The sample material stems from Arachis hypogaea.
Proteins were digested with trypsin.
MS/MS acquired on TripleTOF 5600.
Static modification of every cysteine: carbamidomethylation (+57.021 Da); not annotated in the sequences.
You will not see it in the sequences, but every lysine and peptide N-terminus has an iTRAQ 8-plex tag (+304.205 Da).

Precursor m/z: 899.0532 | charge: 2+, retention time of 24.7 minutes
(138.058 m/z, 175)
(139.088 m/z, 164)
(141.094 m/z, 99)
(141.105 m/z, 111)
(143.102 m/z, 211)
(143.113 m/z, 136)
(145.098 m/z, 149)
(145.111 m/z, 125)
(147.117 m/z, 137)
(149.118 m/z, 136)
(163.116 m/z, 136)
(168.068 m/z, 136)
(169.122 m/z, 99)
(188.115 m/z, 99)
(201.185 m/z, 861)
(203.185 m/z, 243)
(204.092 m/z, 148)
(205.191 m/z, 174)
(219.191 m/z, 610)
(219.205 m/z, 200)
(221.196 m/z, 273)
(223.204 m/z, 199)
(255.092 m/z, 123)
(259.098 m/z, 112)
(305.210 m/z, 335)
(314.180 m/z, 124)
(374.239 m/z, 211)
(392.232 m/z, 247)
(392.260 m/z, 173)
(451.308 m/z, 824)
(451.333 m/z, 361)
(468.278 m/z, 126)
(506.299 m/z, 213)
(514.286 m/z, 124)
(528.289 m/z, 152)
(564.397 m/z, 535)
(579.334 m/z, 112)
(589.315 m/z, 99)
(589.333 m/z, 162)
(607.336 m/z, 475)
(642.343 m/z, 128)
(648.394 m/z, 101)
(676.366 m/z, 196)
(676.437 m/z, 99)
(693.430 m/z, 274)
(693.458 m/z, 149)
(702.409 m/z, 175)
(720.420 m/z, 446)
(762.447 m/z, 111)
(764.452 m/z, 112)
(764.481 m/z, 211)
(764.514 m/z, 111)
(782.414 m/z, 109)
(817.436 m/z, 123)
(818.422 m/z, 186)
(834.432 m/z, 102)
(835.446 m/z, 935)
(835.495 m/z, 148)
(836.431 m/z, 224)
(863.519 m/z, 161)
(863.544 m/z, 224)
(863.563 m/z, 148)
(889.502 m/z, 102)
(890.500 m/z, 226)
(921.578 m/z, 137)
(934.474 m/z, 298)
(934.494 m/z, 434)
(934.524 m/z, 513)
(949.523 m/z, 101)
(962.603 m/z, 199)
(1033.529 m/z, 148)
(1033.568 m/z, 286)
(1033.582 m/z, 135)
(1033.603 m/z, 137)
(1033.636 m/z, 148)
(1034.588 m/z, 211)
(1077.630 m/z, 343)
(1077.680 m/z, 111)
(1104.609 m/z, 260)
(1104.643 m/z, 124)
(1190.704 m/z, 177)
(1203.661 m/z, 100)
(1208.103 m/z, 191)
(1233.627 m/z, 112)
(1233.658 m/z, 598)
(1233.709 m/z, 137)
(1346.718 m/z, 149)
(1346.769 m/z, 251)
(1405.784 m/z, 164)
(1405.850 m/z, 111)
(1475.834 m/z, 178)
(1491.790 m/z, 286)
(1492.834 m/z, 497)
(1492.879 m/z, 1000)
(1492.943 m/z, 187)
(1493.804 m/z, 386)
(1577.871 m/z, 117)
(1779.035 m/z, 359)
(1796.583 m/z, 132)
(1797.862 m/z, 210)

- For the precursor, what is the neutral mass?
  1796.092 Da, where the mass equals 2 times (m/z − 1.00728).

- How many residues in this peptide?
  The peptide is 11 residues long.

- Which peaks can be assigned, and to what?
  305.21 (intact tag) | 564.40 (y2) | 579.33 (a3) | 589.33 (b3-18) | 607.34 (b3) | 693.46 (y3) | 702.41 (b4-18) | 720.42 (b4) | 764.48 (y4) | 817.44 (b5-18) | 818.42 (b5-17) | 835.45 (b5) | 863.54 (y5) | 934.52 (b6) | 962.60 (y6) | 1033.58 (b7) | 1077.63 (y7) | 1104.61 (b8) | 1233.66 (b9) | 1346.77 (b10)

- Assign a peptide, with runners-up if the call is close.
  {"SNTIDVVAEIK": "99%"}

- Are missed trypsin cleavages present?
  No missed sites.

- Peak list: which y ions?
  y2, y3, y4, y5, y6 and y7.

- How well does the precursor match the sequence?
  The calculated m/z is 899.0325, so the error is +23.0 ppm.

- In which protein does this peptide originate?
  NAD-dependent epimerase/dehydratase domain-containing protein (Ahy_Scaffold1g107400, A0A444WVP5), residues 57 to 67.